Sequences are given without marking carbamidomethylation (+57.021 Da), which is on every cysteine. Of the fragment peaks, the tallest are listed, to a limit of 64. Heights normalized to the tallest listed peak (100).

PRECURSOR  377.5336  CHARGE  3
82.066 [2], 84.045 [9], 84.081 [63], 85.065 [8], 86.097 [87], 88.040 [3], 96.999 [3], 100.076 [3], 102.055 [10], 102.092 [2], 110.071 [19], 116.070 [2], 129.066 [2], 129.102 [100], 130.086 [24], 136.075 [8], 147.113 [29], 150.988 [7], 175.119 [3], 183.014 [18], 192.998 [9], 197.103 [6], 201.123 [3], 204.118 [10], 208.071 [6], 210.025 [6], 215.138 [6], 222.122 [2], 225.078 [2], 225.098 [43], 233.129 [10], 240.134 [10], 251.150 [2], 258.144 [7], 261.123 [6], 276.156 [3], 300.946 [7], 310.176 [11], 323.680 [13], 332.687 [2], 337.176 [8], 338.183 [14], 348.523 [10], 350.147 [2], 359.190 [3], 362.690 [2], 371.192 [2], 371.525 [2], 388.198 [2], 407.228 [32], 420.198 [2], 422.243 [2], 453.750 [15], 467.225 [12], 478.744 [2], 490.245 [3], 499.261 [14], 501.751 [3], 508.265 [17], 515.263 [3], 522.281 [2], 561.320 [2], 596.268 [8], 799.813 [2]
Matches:
#1 SHLEEKPYK, almost certain, 99%
PTMs: none; Molecular formula: C51H79N13O16; Theoretical neutral mass: 1129.5768 Da; Error: +1.9 ppm; Share of listed intensity explained: 77%; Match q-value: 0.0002; Taxon: Homo sapiens
What each peak is: 129.10 -> y1-H2O, 86.10 -> imm(L/I), 84.08 -> imm(K-NH3), 225.10 -> b2, 407.23 -> y3, 147.11 -> y1, 130.09 -> y1-NH3, 110.07 -> imm(H), 453.75 -> y7²⁺, 338.18 -> b3, 323.68 -> y5-H2O²⁺, 467.23 -> b4, 310.18 -> y2, 348.52 -> y8³⁺, 240.13 -> internal-EK-H2O, 204.12 -> y3²⁺, 233.13 -> internal-PY-CO, 102.06 -> imm(E), 84.05 -> imm(E-H2O), 596.27 -> b5, 136.08 -> imm(Y), 258.14 -> internal-EK, 261.12 -> internal-PY, 197.10 -> a2, 371.53 -> prec-H2O³⁺, 332.69 -> y5²⁺, 251.15 -> internal-HL, 522.28 -> y8²⁺

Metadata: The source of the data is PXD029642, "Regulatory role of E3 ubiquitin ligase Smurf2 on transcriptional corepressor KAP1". This sample is of Homo sapiens origin. The sample: strain: HEK293T; material: cells; genotype: FLAG-KAP1 overexpression. Proteolysis was carried out with trypsin. Instrument = Q Exactive; fragmentation = HCD.